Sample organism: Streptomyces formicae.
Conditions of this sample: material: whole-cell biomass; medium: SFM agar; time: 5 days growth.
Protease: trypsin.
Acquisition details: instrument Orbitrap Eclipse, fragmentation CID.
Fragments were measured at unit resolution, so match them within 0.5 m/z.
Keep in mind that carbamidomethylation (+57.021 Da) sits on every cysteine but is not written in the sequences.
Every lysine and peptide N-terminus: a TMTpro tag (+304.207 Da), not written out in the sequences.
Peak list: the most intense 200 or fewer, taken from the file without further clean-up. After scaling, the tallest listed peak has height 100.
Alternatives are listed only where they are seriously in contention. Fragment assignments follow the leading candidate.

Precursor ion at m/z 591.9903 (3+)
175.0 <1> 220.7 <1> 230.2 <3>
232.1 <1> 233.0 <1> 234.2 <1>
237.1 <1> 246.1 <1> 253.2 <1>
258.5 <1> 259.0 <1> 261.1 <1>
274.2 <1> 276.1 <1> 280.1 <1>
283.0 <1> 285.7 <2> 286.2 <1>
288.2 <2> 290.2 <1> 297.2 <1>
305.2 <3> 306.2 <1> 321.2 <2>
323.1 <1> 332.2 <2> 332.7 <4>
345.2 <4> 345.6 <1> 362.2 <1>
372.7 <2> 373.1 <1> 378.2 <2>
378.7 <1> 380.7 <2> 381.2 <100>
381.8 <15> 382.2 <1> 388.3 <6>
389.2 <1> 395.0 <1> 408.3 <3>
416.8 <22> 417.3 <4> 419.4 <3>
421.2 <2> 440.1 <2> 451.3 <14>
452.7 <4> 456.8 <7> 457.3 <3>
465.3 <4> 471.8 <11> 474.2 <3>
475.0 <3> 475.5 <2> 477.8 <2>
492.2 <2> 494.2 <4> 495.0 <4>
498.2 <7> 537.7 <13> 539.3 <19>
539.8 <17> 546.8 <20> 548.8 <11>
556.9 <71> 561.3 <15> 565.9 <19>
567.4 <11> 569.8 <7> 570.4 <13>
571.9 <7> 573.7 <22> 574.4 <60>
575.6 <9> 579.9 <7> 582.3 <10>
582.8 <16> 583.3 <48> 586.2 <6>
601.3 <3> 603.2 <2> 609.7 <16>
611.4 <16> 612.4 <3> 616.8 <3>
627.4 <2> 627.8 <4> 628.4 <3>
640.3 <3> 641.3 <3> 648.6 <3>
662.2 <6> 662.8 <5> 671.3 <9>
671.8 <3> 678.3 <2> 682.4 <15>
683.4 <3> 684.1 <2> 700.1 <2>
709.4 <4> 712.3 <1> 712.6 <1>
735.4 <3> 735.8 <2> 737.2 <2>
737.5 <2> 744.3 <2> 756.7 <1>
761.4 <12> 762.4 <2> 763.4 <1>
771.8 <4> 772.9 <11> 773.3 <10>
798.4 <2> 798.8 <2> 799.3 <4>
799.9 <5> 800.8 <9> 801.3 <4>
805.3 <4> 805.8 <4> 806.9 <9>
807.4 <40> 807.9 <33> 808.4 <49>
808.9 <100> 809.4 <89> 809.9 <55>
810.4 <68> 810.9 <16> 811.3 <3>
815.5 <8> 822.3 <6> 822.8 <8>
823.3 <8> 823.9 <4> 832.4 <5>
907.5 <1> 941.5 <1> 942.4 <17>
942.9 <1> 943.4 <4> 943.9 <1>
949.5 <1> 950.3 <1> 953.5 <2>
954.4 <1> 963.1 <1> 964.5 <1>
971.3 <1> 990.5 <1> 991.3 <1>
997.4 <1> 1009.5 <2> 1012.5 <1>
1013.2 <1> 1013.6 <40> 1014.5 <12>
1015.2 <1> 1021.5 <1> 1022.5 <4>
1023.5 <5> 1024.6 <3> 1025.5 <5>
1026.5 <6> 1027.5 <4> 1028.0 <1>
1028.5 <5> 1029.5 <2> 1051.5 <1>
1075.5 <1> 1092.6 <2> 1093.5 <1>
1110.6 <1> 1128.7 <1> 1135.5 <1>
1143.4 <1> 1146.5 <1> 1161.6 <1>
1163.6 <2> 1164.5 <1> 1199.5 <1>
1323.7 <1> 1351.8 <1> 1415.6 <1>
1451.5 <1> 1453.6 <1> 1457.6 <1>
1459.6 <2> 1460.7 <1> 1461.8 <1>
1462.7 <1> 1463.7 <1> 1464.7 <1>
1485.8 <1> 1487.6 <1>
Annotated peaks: 381.2 is b4^2; 416.8 is b5^2; 419.4 is b1; 451.3 is y1; 465.3 is b6^2; 471.8 is y5^2; 537.7 is b7-H2O^2; 546.8 is b7^2; 573.7 is b8-H2O^2 or b8-NH3^2; 582.8 is b8^2; 611.4 is y2; 612.4 is y2 M+1; 628.4 is b3-H2O; 682.4 is y3; 683.4 is y3 M+1; 761.4 is b4; 762.4 is b4 M+1; 815.5 is b5-NH3; 832.4 is b5; 942.4 is y5; 1013.6 is y6; 1014.5 is y6 M+1; 1092.6 is b7; 1093.5 is b7 M+1
Peptide call: NRADAPYACK (prob. 0.99)
Mods: only the fixed ones; Molecular formula: C64[13C]14H126N18[15N]4O22S; Theoretical neutral mass: 1772.9489 Da; Precursor mass error: +0.1 ppm; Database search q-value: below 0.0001; Organism: Streptomyces formicae; Residues whose order the peaks leave open: R2-D4